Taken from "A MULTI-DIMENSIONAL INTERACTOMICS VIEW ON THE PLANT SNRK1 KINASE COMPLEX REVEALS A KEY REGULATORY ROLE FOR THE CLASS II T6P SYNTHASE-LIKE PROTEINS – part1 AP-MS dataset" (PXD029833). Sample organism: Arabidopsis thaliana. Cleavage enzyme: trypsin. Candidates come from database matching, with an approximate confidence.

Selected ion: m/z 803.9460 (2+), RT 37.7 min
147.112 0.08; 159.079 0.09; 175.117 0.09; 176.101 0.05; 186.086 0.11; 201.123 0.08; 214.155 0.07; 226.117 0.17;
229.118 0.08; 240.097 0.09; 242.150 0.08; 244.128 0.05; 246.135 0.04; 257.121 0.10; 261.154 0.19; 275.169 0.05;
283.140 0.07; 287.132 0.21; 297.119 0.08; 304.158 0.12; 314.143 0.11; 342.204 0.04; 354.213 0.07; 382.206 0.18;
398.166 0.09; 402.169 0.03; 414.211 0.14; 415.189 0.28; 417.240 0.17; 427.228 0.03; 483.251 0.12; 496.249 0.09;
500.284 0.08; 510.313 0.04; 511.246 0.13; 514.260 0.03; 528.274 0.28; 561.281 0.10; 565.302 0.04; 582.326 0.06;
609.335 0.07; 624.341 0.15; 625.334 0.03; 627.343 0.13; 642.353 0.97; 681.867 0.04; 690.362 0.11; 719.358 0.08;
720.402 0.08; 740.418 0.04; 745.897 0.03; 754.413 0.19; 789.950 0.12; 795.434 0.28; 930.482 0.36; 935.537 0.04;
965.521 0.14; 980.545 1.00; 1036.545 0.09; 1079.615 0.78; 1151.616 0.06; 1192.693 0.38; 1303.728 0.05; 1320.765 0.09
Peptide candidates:
- TGQQLVE(-18.01)VKPQGVNK	moderate, 80%
Observed mass: 1605.877 Da
Peak annotations: 980.545 [y9], 642.353 [y6], 1079.615 [y10], 1192.693 [y11], 528.274 [b5], 415.189 [b4], 795.434 [p-NH3(2+)], 287.132 [b3], 261.154 [y2], 382.206 [internal-PQGV], 417.240 [y4], 226.117 [internal-PQ], 624.341 [b12(2+)], 965.521 [b9], 627.343 [b6], 511.246 [b5-NH3], 314.143 [internal-GQQ], 186.086 [internal-GQ], 257.121 [internal-QQ], 496.249 [internal-PQGVN], 159.079 [b2], 1320.765 [y12], 398.166 [b4-NH3], 242.150 [internal-QL], 147.112 [y1], 354.213 [internal-KPQ], 283.140 [internal-PQG], 214.155 [internal-QL-CO], 609.335 [b6-H2O], 1303.728 [y12-NH3], 244.128 [y2-NH3], 625.334 [y6-NH3], 427.228 [internal-GQQL]